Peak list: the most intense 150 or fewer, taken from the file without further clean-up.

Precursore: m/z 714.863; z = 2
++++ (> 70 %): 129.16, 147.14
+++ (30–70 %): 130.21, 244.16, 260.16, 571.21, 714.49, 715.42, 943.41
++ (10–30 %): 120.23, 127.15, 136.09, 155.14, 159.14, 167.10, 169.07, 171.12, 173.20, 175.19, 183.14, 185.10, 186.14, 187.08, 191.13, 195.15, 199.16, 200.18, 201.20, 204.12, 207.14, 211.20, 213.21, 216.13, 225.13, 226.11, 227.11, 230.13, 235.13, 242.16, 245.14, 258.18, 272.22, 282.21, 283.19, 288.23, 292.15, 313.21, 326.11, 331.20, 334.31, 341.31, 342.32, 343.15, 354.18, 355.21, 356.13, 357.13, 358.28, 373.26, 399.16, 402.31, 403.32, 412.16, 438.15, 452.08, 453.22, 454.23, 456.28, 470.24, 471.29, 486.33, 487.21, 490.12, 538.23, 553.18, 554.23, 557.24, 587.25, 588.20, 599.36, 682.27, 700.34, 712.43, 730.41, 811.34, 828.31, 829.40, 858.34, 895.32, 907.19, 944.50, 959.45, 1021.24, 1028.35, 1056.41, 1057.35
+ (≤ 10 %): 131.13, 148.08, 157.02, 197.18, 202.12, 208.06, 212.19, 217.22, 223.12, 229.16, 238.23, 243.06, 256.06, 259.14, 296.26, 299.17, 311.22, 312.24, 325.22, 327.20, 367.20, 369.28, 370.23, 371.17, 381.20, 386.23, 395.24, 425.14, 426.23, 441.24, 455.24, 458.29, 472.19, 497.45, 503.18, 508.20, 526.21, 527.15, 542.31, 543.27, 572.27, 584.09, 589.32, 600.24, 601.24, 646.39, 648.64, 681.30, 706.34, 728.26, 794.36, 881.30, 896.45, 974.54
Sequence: (-nh3)-QDENTKEDILLK (confidence 0.99)
PTMs: ammonia loss on the N-terminus
Elemental formula: C61H101N15O24
Calculated monoisotopic mass: 1427.7144 Da
Organism: Mus musculus
Neutral mass: 1427.711 Da
Stretches of unproven order: Q1-D2
Fragment assignments:
- 129.16: y1-H2O
- 147.14: y1
- 199.16: a2
- 227.11: b2
- 242.16: y2-H2O
- 260.16: y2
- 356.13: b3
- 373.26: y3
- 470.24: b4
- 486.33: y4
- 487.21: y4 iso1
- 553.18: b5-H2O
- 571.21: b5
- 572.27: b5 iso1
- 681.30: b6-H2O
- 682.27: b6-NH3
- 730.41: y6
- 811.34: b7-NH3
- 828.31: b7
- 943.41: b8
- 944.50: b8 iso1
- 1056.41: b9
- 1057.35: b9 iso1

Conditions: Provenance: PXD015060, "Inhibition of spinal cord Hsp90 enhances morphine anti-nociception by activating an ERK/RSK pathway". The sample was prepared from Mus musculus. Sample details: material: spinal cord lysate; extract: SDS-PAGE gel slice, in-gel trypsin digest. Data were collected on Orbitrap Fusion Lumos. MS2 resolution: low (0.5 m/z tolerance).